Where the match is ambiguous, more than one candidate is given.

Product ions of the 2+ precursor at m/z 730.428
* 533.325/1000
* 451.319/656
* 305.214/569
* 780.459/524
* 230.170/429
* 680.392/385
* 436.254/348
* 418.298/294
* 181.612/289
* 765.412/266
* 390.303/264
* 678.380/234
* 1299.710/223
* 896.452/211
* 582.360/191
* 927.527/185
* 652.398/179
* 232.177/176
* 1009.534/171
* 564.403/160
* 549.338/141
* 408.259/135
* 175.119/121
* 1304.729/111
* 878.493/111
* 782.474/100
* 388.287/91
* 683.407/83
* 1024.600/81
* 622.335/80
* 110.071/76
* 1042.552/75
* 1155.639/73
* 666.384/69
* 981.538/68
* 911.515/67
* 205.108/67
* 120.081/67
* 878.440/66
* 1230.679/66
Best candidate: (tmtpro)-MLEAM(ox)IK(tmtpro)
Assignment confidence: secure, 99%
PTMs: a TMTpro tag on the N-terminus, oxidation on M5 and a TMTpro tag on K7 | Formula: C52[13C]14H116N10[15N]4O17S2 | Theoretical neutral mass: 1458.8435 Da | Matched intensity: 35% | Backbone bonds with an ion: 5 of 6 | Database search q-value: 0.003 | Protein: MICAL-like protein 1 (MICALL1, Q8N3F8) | Residues: 815-821 | Protein's organism: Homo sapiens | Stretches of unproven order: A4-M5
Peak labels: 451.319 y1+, 305.214 intact tag, 436.254 b1+, 678.380 b3+, 896.452 b5+, 1009.534 b6+, 564.403 y2+, 549.338 b2+, 408.259 a1+, 782.474 y4+, 1024.600 y6+, 981.538 a6+, 911.515 y5+, 878.440 b5-H2O+

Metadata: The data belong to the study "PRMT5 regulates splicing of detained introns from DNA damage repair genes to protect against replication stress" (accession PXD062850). The specimen is from Homo sapiens. The sample: material: Merkel cell carcinoma cells. The enzyme used for digestion was trypsin. Setup: Orbitrap Eclipse, HCD.